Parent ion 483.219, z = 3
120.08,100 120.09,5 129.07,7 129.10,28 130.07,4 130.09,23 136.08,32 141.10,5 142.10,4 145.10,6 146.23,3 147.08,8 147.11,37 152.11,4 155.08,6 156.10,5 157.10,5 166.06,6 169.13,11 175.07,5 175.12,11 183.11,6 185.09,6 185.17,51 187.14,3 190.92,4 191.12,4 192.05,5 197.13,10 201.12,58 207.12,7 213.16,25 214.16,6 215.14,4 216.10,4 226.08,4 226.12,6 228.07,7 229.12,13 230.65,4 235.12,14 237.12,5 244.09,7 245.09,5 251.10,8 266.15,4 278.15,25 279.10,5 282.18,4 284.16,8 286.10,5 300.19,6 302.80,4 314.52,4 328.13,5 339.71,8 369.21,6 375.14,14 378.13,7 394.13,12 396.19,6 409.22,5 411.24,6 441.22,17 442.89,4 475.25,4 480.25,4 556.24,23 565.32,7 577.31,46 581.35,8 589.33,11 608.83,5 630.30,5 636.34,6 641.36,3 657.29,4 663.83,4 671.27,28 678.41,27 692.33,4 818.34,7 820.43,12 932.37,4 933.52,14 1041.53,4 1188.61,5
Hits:
* LVSSENFDDYMK, 99%
Modified residues: none
Elemental formula: C63H94N14O23S
Backbone bonds with an ion: 8 of 11
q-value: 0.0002
Precursor neutral mass: 1446.635 Da
Marked peaks: 147.11 -> y1; 278.15 -> y2; 441.22 -> y3; 556.24 -> y4; 671.27 -> y5; 818.34 -> y6; 213.16 -> b2; 300.19 -> b3; 129.10 -> y1-H2O; 130.09 -> y1-NH3; 282.18 -> b3-H2O; 369.21 -> b4-H2O; 185.17 -> a2; 147.08 -> internal SS-CO; 175.07 -> internal SS; 216.10 -> internal EN-CO; 226.08 -> internal EN-H2O; 244.09 -> internal EN; 251.10 -> internal DY-CO; 279.10 -> internal DY; 378.13 -> internal FDD; 394.13 -> internal DDY; 120.08 -> immonium F; 136.08 -> immonium Y

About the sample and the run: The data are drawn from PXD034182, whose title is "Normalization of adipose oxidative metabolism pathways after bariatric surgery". The sample material stems from Homo sapiens. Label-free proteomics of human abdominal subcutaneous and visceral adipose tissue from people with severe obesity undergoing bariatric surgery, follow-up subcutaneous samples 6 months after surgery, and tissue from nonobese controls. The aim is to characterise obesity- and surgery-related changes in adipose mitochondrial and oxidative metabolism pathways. Recorded for this sample: material: subcutaneous abdominal adipose tissue; clinical group: morbid obesity; time: baseline (at surgery). Enzyme used for proteolysis: trypsin. Fragmentation was carried out by HCD, with Q Exactive HF as the instrument.